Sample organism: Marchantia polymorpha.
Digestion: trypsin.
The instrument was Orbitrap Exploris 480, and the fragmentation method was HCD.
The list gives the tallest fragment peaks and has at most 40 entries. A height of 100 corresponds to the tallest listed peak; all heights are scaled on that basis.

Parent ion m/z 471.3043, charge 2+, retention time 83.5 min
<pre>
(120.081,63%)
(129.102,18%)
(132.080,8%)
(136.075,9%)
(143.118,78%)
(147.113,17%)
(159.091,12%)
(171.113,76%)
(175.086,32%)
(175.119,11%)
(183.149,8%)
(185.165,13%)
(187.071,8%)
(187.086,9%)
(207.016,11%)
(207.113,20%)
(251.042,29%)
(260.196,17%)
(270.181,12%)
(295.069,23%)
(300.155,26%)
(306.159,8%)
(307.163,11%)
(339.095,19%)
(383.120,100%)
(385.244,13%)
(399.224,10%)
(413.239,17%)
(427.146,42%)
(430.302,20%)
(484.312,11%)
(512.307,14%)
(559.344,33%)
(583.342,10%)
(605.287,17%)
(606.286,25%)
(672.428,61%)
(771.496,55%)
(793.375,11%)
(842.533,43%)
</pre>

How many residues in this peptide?
The peptide is 9 residues long.

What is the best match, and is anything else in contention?
VAVLEGLIK [99%]

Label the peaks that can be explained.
[(129.102, "y1-H2O"), (143.118, "a2"), (147.113, "y1"), (171.113, "b2"), (187.071, "int EG"), (260.196, "y2"), (270.181, "b3"), (300.155, "int LEG"), (399.224, "int VLEG"), (413.239, "int AVLE"), (430.302, "y4"), (484.312, "a5"), (512.307, "b5"), (559.344, "y5"), (672.428, "y6"), (771.496, "y7"), (842.533, "y8")]

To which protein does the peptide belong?
C2 NT-type domain-containing protein (Mp_4g12160, A0AAF6B926), residues 947 to 955 (not unique: other genes encoding it, 3).

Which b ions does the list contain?
b2, b3 and b5.